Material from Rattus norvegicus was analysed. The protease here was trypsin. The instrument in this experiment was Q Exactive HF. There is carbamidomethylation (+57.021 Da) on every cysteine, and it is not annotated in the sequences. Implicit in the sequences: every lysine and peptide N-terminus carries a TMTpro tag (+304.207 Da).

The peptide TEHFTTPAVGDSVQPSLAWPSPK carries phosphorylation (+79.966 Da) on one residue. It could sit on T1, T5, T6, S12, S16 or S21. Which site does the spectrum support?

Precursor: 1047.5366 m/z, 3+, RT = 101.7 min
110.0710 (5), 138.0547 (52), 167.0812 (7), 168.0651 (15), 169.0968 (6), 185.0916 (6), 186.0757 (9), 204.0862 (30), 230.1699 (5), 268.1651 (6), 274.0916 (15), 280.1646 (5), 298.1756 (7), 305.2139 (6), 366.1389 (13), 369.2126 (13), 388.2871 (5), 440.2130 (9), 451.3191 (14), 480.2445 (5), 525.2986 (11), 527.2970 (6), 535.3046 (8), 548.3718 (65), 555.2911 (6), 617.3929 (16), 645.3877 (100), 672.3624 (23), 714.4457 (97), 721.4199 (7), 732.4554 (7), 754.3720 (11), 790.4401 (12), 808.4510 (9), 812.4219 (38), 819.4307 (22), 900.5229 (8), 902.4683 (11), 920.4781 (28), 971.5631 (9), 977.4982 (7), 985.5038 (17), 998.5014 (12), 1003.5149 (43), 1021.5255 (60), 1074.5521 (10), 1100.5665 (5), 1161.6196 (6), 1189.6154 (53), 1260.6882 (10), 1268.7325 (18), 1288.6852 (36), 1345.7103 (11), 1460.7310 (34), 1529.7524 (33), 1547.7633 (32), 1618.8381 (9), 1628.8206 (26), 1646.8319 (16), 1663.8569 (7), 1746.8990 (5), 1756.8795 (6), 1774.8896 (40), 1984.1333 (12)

Ion evidence (y4 at 812.4219 and y5 at 998.5014) fits S21, not S16. The modification must be on S21, not on S12, to fit y4 at 812.4219, b12 at 1547.7633 and b14 at 1774.8896. S21 accounts for b6 at 1021.5255, b8 at 1189.6154 and b14 at 1774.8896, which T6 cannot do. Answer: S21 (TEHFTTPAVGDSVQPSLAWPS[+79.9663]PK).

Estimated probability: 99%
Peak assignments:
110.0710 → Imm-H
167.0812 → internal-PS-H2O
169.0968 → internal-PA
185.0916 → internal-PS
268.1651 → internal-PAV
280.1646 → internal-PSL-H2O
298.1756 → internal-PSL
305.2139 → whole tag
369.2126 → internal-TPAV
440.2130 → internal-PAVGD
451.3191 → y1
535.3046 → b2
548.3718 → y2
555.2911 → internal-PSLAW
617.3929 → y3-H3PO4
672.3624 → b3
714.4457 → y4-H3PO4
812.4219 → y4
819.4307 → b4
900.5229 → y5-H3PO4
902.4683 → b5-H2O
920.4781 → b5
971.5631 → y6-H3PO4
998.5014 → y5
1003.5149 → b6-H2O
1021.5255 → b6
1100.5665 → b7-H2O
1161.6196 → a8
1189.6154 → b8
1260.6882 → a9
1268.7325 → y9-H3PO4
1288.6852 → b9
1345.7103 → b10
1460.7310 → b11
1529.7524 → b12-H2O
1547.7633 → b12
1618.8381 → a13
1628.8206 → b13-H2O
1646.8319 → b13
1746.8990 → a14
1756.8795 → b14-H2O
1774.8896 → b14